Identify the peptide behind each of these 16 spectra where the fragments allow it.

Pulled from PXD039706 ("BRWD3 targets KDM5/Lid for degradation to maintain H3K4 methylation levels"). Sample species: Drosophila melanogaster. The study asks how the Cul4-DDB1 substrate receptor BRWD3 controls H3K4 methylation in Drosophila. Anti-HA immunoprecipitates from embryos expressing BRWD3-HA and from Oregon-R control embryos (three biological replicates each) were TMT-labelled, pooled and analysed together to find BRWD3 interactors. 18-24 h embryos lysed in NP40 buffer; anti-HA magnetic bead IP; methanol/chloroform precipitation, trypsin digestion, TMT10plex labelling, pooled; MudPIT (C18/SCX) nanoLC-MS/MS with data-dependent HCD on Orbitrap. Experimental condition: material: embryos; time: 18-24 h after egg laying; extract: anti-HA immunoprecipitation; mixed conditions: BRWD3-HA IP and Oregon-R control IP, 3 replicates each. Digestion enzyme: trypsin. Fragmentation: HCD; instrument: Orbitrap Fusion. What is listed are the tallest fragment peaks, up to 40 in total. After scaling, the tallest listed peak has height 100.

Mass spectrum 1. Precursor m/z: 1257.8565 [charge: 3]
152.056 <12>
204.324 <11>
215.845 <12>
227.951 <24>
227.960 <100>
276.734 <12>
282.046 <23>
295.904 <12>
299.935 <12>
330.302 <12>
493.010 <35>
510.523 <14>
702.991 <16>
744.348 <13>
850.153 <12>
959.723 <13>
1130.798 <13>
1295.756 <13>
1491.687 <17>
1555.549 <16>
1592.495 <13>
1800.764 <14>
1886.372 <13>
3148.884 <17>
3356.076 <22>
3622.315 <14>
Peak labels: nothing assigned
Assignment: no peptide assigned
Measured neutral mass: 3770.548 Da

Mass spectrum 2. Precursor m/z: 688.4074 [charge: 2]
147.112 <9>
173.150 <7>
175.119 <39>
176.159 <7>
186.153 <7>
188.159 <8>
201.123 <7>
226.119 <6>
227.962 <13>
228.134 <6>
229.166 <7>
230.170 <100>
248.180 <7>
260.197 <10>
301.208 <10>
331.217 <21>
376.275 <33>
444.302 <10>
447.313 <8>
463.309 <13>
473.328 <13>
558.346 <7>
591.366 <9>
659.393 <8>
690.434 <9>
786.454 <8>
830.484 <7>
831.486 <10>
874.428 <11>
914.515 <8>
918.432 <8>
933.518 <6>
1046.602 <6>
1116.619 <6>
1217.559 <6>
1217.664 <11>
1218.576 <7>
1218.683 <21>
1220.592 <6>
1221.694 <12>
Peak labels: nothing assigned
Assignment: no confident match
Measured neutral mass: 1374.800 Da

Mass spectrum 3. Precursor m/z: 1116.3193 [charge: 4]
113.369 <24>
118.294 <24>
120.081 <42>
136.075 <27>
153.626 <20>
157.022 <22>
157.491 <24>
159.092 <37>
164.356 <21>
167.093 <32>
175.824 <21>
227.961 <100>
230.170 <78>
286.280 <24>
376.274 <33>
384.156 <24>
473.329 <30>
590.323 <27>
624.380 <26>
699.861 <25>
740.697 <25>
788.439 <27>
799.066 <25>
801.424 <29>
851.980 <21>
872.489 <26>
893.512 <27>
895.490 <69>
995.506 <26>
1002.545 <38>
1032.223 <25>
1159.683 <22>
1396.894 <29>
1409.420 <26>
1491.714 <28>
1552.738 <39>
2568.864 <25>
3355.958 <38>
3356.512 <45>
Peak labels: nothing assigned
Assignment: no peptide assigned
Measured neutral mass: 4461.248 Da

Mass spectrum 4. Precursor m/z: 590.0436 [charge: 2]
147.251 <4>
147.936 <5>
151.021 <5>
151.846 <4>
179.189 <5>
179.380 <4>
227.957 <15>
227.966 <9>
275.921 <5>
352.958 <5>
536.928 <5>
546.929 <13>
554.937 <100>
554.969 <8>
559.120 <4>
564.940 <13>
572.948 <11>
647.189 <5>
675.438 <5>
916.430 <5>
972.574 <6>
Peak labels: nothing assigned
Assignment: unidentified
Measured neutral mass: 1178.073 Da

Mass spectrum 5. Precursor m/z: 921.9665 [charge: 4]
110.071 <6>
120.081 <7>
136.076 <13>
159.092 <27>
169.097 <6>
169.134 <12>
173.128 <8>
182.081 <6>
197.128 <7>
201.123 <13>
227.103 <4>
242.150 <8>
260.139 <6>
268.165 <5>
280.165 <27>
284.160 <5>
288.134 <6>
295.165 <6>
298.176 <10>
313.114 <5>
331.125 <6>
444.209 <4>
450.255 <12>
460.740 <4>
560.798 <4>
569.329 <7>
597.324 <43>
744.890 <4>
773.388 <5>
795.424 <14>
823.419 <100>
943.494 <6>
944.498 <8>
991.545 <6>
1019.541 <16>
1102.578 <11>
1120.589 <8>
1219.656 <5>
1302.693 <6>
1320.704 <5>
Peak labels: nothing assigned
Assignment: unidentified
Measured neutral mass: 3683.837 Da

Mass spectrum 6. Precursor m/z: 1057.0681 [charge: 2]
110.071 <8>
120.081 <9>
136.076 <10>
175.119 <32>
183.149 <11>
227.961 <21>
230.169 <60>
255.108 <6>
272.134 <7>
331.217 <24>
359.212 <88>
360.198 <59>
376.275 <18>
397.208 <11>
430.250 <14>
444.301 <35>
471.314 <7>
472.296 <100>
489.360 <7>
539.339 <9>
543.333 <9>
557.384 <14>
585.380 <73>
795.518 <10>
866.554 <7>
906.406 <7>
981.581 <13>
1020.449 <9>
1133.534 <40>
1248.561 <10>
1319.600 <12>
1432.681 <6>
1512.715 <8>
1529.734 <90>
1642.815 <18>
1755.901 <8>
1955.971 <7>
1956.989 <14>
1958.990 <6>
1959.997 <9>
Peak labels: 376.275 y1; 539.339 y2; 359.212 b1; 430.250 b2; 543.333 b3; 331.217 a1; 120.081 Imm-F; 136.076 Imm-Y; 230.169 whole tag
Assignment: (tmt)-EAIAVDQELFNDYK(tmt)
Assignment confidence: 35%
Other candidates: (tmt)-EARNQK(tmt)DMTFTSAR [10%]
More than one peptide fits the precursor and some of the fragments.
Measured neutral mass: 2112.122 Da

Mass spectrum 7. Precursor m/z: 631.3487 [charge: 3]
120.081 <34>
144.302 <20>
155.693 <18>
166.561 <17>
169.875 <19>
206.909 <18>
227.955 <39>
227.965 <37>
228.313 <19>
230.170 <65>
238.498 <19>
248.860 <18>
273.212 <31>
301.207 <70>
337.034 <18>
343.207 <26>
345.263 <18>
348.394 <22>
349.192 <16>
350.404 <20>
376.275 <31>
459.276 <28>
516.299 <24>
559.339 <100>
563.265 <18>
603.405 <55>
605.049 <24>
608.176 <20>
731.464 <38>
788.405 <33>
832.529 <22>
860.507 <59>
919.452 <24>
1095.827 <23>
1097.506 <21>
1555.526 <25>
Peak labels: 343.207 y3; 788.405 y7; 919.452 y8; 603.405 b3; 731.464 b4; 860.507 b5; 120.081 Imm-F; 230.170 whole tag
Assignment: (tmt)-LLFQELMSMNIAPR
Assignment confidence: 85%
Other candidates: -
Error: -1.0 ppm
Bond coverage: 6 of 13
Source protein: DNA-directed RNA polymerase II subunit RPB2 (Polr2B, P08266)
Measured neutral mass: 1891.024 Da

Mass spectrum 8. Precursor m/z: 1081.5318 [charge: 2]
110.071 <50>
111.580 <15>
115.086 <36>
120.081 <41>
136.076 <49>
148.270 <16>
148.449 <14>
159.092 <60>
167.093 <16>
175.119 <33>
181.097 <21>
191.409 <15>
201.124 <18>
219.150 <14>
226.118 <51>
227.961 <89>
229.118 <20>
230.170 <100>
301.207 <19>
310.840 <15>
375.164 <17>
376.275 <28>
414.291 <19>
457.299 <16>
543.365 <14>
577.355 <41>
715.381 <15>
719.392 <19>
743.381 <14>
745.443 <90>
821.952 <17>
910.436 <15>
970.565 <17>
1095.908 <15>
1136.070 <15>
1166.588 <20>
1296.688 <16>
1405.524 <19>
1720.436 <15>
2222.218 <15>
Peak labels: nothing assigned
Assignment: unidentified
Measured neutral mass: 2161.049 Da

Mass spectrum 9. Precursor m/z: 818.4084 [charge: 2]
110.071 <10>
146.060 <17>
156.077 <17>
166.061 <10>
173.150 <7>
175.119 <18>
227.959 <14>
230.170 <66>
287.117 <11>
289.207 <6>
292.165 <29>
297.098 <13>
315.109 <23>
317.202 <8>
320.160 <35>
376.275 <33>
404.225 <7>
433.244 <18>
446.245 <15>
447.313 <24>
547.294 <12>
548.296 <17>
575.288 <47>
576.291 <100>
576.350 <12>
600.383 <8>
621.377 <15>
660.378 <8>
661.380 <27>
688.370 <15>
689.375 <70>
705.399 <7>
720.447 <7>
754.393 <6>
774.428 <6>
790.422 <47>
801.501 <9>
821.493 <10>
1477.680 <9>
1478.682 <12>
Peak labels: nothing assigned
Assignment: no peptide assigned
Measured neutral mass: 1634.802 Da

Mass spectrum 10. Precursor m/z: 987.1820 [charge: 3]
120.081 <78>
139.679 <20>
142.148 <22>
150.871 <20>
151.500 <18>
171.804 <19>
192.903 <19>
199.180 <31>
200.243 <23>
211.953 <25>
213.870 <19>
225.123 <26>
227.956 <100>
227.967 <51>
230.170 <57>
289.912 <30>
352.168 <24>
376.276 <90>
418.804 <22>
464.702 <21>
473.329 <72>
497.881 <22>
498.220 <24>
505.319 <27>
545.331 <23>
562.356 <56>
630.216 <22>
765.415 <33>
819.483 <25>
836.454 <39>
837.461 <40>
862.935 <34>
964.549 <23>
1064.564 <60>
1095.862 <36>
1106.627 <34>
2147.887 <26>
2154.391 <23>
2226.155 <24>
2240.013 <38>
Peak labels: nothing assigned
Assignment: not identified
Measured neutral mass: 2958.524 Da

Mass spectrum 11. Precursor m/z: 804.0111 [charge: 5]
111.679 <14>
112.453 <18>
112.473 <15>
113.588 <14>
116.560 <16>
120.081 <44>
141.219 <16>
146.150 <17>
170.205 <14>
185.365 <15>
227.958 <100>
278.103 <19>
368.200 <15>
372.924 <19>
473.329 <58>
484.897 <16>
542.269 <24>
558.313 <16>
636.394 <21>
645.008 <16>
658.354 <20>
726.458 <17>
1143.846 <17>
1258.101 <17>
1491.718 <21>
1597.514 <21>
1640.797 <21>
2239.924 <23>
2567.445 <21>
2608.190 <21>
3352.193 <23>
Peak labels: nothing assigned
Assignment: unassigned
Measured neutral mass: 4015.019 Da

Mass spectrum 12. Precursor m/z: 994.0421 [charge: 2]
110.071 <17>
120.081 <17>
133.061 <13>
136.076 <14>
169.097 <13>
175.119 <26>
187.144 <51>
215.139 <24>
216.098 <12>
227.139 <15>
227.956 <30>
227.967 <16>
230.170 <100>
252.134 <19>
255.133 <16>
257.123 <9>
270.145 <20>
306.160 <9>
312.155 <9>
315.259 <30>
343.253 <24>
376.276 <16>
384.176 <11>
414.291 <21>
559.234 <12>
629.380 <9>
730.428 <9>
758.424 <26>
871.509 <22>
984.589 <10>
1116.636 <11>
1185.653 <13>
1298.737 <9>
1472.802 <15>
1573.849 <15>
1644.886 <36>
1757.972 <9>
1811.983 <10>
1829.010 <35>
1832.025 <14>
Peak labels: nothing assigned
Assignment: no confident match
Measured neutral mass: 1986.070 Da

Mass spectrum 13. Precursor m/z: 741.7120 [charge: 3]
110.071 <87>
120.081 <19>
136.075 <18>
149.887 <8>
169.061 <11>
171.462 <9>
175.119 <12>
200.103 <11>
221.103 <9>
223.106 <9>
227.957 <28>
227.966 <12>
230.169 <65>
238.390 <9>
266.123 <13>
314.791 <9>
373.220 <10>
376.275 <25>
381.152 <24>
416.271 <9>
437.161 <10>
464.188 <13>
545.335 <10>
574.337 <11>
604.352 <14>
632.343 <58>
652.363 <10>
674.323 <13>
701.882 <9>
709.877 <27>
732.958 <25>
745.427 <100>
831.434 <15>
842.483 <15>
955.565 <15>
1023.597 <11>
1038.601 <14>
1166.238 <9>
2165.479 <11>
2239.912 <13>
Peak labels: nothing assigned
Assignment: no reliable match
Measured neutral mass: 2222.114 Da

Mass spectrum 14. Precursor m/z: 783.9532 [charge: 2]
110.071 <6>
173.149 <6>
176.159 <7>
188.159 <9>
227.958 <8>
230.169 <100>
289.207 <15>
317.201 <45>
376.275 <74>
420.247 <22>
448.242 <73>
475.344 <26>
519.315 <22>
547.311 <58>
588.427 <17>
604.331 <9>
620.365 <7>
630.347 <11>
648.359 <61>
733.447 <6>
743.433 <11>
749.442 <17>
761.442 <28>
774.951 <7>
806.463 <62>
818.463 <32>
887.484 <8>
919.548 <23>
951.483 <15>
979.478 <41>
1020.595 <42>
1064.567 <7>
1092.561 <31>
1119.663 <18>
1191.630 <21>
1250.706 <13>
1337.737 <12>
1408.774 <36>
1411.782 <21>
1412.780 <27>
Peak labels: 376.275 y1; 733.447 y4; 919.548 y6; 1119.663 y8; 1250.706 y9; 317.201 b1; 448.242 b2; 648.359 b4; 1191.630 b9; 630.347 b4-H2O; 289.207 a1; 420.247 a2; 620.365 a4; 774.951 p-H2O++; 230.169 whole tag
Assignment: (tmt)-SMLSVSNSRK(tmt)
Assignment confidence: 65%
Other candidates: -
Measured neutral mass: 1565.892 Da

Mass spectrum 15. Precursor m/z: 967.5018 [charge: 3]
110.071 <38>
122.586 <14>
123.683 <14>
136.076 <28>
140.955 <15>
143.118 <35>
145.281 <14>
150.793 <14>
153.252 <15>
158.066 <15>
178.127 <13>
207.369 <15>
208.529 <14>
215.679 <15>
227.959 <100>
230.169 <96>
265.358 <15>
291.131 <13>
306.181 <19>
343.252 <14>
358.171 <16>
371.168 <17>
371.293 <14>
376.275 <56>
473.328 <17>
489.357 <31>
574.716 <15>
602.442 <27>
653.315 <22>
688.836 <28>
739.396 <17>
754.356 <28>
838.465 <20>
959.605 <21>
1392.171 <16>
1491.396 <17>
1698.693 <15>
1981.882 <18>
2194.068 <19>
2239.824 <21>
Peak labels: nothing assigned
Assignment: not identified
Measured neutral mass: 2899.484 Da

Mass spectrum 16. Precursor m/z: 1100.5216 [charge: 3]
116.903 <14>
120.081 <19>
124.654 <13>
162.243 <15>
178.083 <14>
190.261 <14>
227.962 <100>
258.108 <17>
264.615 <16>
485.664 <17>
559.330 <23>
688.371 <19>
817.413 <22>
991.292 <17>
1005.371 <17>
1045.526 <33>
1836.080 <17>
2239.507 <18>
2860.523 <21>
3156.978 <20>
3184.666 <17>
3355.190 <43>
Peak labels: nothing assigned
Assignment: no confident match
Measured neutral mass: 3298.543 Da